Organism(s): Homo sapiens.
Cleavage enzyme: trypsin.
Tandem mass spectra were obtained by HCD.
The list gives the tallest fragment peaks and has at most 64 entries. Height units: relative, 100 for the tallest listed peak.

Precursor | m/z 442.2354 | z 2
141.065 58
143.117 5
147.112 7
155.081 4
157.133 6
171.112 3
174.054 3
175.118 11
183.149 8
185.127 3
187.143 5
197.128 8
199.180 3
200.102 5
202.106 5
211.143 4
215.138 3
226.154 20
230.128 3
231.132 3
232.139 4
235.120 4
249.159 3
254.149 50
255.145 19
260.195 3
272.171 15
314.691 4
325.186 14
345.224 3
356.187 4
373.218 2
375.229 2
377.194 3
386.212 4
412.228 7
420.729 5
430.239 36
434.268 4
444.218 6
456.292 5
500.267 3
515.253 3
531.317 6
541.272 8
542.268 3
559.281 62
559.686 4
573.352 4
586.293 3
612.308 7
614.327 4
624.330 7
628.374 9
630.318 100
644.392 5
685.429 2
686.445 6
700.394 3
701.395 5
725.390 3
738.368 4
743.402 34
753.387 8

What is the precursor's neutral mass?
882.456 Da. Working: subtract the proton mass 1.00728 from the m/z, then multiply by 2.

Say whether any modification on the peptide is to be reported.
Yes. To be listed: carbamylation on the N-terminus.

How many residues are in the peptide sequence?
Length: 8 residues.

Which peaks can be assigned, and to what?
y(1) (175.118), y(2) (272.171), y(3) (373.218), y(4) (430.239), y(5) (559.281), y(6) (630.318), y(7) (743.402), b(1) (141.065), b(2) (254.149), b(3) (325.186), y(2)-NH3 (255.145), y(3)-NH3 (356.187), y(4)-H2O (412.228), y(5)-H2O (541.272), y(7)-H2O (725.390), a(2) (226.154), LA-CO internal (157.133), LA internal (185.127)

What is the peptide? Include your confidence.
- [+43.0058]-PLAEGTPR (high, 99%)

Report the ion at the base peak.
The signal at m/z 630.318 is annotated y(6): the last 6 residues (AEGTPR), charge 1+.

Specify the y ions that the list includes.
y1, y2, y3, y4, y5, y6 and y7.